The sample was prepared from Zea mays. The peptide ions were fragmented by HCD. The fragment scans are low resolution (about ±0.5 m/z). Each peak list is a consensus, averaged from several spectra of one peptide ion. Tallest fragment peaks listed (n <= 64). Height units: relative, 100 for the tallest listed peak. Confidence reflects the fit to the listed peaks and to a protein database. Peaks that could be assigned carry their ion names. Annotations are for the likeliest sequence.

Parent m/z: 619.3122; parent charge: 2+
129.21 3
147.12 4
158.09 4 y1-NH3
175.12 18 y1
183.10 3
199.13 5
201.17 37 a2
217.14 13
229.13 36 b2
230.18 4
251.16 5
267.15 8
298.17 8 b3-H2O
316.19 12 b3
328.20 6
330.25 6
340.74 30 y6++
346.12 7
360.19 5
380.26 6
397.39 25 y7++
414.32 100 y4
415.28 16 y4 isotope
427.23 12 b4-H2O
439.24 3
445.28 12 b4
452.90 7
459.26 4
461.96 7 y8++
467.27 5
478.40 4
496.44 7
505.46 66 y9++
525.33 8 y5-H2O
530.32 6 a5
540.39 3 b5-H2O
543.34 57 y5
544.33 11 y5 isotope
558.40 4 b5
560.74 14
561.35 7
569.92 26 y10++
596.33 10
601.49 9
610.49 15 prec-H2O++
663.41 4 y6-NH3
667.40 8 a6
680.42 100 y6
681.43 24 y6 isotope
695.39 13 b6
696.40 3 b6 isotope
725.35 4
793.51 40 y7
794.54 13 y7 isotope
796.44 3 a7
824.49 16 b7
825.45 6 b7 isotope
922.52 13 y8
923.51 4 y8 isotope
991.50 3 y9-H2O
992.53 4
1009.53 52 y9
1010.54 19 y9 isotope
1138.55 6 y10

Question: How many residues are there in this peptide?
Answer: Residues: 11.

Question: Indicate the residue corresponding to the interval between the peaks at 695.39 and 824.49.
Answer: Difference 129.10, in line with glutamate (E) (residue mass 129.04).

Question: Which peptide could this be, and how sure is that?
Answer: VESELHEPAAR (almost certain, 99%)

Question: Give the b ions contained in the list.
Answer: b2, b3, b4, b5, b6 and b7.

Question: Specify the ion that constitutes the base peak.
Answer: What appears at m/z 414.32 is y4, namely the last 4 residues (PAAR), charge 1+.